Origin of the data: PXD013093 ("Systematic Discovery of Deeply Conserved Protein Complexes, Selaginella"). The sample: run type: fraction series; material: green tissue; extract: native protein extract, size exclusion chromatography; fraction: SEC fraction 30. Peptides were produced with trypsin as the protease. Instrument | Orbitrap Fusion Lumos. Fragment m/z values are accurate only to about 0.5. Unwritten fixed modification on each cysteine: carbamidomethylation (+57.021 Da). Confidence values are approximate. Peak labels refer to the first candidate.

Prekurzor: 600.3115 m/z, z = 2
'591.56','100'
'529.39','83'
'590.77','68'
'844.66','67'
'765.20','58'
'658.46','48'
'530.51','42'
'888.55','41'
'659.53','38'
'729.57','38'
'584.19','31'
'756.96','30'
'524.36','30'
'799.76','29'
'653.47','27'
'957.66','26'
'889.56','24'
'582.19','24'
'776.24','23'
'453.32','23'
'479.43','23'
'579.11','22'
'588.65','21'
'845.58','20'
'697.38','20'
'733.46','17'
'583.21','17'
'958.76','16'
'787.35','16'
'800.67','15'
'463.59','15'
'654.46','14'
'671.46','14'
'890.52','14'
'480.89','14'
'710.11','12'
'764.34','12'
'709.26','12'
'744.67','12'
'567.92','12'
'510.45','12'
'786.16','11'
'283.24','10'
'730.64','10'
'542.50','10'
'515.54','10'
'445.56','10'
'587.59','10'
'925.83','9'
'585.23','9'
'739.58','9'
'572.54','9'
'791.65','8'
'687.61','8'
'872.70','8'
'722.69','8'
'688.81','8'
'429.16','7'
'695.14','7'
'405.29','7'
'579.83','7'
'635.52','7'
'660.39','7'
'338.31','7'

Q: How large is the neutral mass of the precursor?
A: Mass (neutral) 1198.608 Da, computed as (m/z − 1.00728) × 2.

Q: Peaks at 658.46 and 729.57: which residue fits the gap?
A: Gap: 71.11 | Match: alanine (A) | Residue mass: 71.04

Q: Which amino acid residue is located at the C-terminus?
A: Residue: lysine (K).

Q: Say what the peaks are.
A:
529.39 → y5
658.46 → y6
729.57 → y7
844.66 → y8
957.66 → y9
479.43 → y9++
542.50 → b5
671.46 → b6
338.31 → b3-H2O
453.32 → b4-H2O
524.36 → b5-H2O
653.47 → b6-H2O
591.56 → precursor-H2O++
654.46 → b6-H2O isotope
730.64 → y7 isotope
845.58 → y8 isotope
958.76 → y9 isotope

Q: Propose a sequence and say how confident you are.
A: ELLDAEPGEVK (99%)

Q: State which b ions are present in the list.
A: b5 and b6.

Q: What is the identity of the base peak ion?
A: The identity of the m/z 591.56 peak is precursor-H2O++: the whole peptide after loss of water.